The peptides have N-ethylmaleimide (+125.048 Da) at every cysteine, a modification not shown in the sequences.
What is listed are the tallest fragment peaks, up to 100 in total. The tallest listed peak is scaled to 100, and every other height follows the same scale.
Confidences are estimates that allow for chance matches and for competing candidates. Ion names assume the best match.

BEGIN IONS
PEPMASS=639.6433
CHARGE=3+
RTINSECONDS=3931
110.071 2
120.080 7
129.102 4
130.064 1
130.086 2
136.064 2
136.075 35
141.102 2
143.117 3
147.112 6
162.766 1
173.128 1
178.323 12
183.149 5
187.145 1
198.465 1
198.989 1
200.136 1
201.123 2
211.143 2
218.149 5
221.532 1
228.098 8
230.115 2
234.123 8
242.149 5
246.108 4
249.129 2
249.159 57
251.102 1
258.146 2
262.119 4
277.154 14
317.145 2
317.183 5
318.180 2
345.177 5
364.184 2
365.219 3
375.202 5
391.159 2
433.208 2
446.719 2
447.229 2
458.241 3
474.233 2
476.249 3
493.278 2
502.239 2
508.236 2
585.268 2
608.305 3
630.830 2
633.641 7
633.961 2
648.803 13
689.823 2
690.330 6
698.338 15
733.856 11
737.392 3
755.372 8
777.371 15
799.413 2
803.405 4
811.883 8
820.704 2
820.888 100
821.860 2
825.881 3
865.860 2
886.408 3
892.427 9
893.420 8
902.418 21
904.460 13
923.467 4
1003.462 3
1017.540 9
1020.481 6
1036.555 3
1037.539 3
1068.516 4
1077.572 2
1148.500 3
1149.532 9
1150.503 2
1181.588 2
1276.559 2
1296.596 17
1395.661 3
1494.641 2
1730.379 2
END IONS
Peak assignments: 147.112 (y1), 218.149 (y2), 365.219 (y3), 493.278 (y4), 608.305 (y5), 755.372 (y6), 892.427 (y7), 446.719 (y7²⁺), 1020.481 (y8), 1149.532 (y9), 1296.596 (y10), 648.803 (y10²⁺), 1395.661 (y11), 698.338 (y11²⁺), 733.856 (y12²⁺), 777.371 (y13²⁺), 820.888 (y14²⁺), 902.418 (y15²⁺), 277.154 (b2), 364.184 (b3), 129.102 (y1-H2O), 130.086 (y1-NH3), 201.123 (y2-NH3), 476.249 (y4-NH3), 1003.462 (y8-NH3), 502.239 (y8-NH3²⁺), 689.823 (y11-NH3²⁺), 811.883 (y14-H2O²⁺), 893.420 (y15-H2O²⁺), 433.208 (b4-H2O), 249.159 (a2), 633.641 (precursor-H2O³⁺), 633.961 (precursor-NH3³⁺), 228.098 (SSA-H2O internal), 246.108 (SSA internal), 251.102 (YS internal), 258.146 (SAV internal), 318.180 (AVF internal), 345.177 (SSAV internal), 391.159 (FDQ internal), 110.071 (imm H), 120.080 (imm F), 136.075 (imm Y)
Interpretation: LYSSAVFEQHFDQFAK
Reliability: 0.99
Modified residues: none; Molecular formula: C90H125N21O26; Theoretical neutral mass: 1915.9105 Da; Matched intensity: 73%; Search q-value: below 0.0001; Observed mass: 1915.908 Da; Order not fixed by the main ion series: none

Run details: Species in the dataset: Yarrowia lipolytica and Rhodotorula toruloides. The study tests whether lipid accumulation in nitrogen- or phosphorus-limited oleaginous yeasts comes from higher lipid biosynthetic flux or from less dilution by growth, using 13C-glucose tracing and quantitative proteomics in Rhodotorula toruloides and Yarrowia lipolytica. These runs are label-free, absolute-quantification proteomics of R. toruloides lysate spiked with the UPS2 standard and fractionated by reverse-phase HPLC. Conditions of this sample: strain: IFO0880; material: cells; method: label-free data-dependent acquisition, Orbitrap Fusion Lumos. The proteins were cleaved with trypsin. Acquired with HCD fragmentation.